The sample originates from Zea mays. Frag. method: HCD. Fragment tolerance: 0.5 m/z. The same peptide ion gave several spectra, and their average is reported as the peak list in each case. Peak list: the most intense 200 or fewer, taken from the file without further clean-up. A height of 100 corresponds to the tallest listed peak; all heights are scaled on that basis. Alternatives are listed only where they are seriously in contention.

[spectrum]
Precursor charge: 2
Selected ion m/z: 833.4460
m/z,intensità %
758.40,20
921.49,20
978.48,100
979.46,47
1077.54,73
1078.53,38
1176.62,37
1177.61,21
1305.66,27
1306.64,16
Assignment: AAAFEVVGYLVEELR - 90%
Mods: none; Bond coverage: 6 of 14; Stretches of unproven order: A1-F4, L10-R15
Fragment assignments: 758.40 -> y6 | 921.49 -> y7 | 978.48 -> y8 | 979.46 -> y8 iso1 | 1077.54 -> y9 | 1078.53 -> y9 iso1 | 1176.62 -> y10 | 1177.61 -> y10 iso1 | 1305.66 -> y11 | 1306.64 -> y11 iso1